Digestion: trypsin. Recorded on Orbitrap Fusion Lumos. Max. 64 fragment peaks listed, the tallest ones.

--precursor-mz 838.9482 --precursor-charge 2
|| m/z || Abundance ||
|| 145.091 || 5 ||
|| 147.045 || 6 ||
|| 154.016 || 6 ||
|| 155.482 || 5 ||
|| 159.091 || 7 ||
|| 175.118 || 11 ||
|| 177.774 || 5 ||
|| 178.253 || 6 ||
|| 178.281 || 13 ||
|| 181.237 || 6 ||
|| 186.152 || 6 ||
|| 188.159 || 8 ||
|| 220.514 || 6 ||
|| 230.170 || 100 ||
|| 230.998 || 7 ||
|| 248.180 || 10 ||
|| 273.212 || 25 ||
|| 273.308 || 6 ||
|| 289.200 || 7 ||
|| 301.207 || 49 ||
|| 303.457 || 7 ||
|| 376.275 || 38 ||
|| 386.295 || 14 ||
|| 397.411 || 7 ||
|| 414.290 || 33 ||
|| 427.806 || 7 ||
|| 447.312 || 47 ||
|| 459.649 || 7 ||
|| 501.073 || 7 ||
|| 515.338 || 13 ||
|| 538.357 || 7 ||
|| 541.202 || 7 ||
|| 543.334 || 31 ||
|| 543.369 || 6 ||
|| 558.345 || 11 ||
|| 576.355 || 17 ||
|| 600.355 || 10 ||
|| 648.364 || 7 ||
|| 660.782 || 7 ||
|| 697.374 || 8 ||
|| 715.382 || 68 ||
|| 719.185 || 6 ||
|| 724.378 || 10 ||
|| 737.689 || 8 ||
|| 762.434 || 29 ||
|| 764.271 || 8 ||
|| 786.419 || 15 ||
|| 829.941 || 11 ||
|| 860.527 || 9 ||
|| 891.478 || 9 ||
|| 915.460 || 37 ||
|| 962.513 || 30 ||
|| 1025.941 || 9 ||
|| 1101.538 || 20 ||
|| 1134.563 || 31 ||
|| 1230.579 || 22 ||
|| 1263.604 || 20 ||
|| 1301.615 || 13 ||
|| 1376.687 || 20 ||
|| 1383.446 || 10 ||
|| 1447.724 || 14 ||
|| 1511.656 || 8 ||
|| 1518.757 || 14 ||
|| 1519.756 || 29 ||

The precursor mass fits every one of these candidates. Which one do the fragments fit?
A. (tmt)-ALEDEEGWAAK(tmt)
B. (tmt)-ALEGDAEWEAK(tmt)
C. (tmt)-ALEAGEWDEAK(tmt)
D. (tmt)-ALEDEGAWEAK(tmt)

B, which is (tmt)-ALEGDAEWEAK(tmt).

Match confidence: 99%
Peaks accounted for:
376.275  y1
447.312  y2
576.355  y3
762.434  y4
891.478  y5
962.513  y6
1134.563  y8
1263.604  y9
1376.687  y10
301.207  b1
414.290  b2
543.334  b3
600.355  b4
715.382  b5
786.419  b6
915.460  b7
1101.538  b8
1230.579  b9
1301.615  b10
558.345  y3-18
697.374  b5-18
273.212  a1
386.295  a2
515.338  a3
829.941  precursor-18(2+)
159.091  immonium W
230.170  cleaved tag